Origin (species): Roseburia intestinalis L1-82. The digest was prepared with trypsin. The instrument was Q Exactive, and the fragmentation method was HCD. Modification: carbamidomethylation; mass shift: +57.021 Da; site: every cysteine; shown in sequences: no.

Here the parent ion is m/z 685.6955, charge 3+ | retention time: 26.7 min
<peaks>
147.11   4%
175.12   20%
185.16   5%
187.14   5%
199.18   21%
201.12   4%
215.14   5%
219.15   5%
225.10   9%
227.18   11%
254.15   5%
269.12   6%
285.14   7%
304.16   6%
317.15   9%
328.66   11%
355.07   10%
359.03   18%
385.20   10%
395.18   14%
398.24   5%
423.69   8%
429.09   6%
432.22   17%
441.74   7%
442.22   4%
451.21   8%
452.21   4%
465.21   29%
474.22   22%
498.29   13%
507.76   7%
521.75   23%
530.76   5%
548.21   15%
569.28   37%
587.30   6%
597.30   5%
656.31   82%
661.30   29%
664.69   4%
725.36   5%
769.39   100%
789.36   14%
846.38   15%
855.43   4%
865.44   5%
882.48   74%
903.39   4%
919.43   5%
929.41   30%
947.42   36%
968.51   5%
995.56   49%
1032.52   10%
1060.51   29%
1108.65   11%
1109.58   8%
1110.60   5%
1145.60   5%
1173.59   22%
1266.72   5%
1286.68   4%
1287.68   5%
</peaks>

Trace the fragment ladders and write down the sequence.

At charge 3+, a precursor m/z of 685.6955 gives a neutral mass of 2054.065 Da.

The y series is read from the C-terminus and starts from water plus a proton (19.018):
y1 175.12: +156.10 = R
y2 304.16: +129.04 = E
y3 432.22: +128.06 = Q
y4 569.28: +137.06 = H
y5 656.31: +87.03 = S
y6 769.39: +113.08 = L/I
y7 882.48: +113.09 = L/I
y8 995.56: +113.08 = L/I
y9 1108.65: +113.09 = L/I
y11 1266.72: +158.07 = tentatively A + S, or G + T, order unknown
From the last y ion to the whole peptide (MH+): 788.35 = a gap, not read here

b ions: N-terminus first, starting mass one proton (1.007):
b? 548.21: +547.20 = a gap, not read here
b? 661.30: +113.09 = L/I
b? 789.36: +128.06 = Q
b? 846.38: +57.02 = G
b? 947.42: +101.04 = T
b? 1060.51: +113.09 = L/I
b? 1173.59: +113.08 = L/I
b? 1286.68: +113.09 = L/I

What the steps support is <gap 547.20>LQGTLLLLSHQER; they leave the rest open. Leu and Ile weigh the same, so both are written L.

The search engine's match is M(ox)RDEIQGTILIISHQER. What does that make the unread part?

The gap of 547.20 is M(ox)RDE, calculated 547.206.
Its calculated mass is 2054.058 Da, and the precursor gives 2054.065.

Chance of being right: 0.99
Marked peaks:
175.12 y1
187.14 internal TI-CO
199.18 internal IL-CO
201.12 internal IS
215.14 internal TI
225.10 internal SH
227.18 internal IL
285.14 y4 2+
304.16 y2
328.66 y5 2+
385.20 y6 2+
395.18 b6 2+
423.69 b7 2+
432.22 y3
441.74 y7 2+
465.21 b8-H2O 2+
474.22 b8 2+
498.29 y8 2+
521.75 b9-H2O 2+
530.76 b9 2+
548.21 b4
569.28 y4
587.30 b10 2+
597.30 b5-CH4SO
656.31 y5
661.30 b5
725.36 b6-CH4SO
769.39 y6
789.36 b6
846.38 b7
882.48 y7
919.43 a8
929.41 b8-H2O
947.42 b8
995.56 y8
1032.52 a9
1060.51 b9
1108.65 y9
1145.60 a10
1173.59 b10
1266.72 y11
1286.68 b11
1287.68 b11 isotope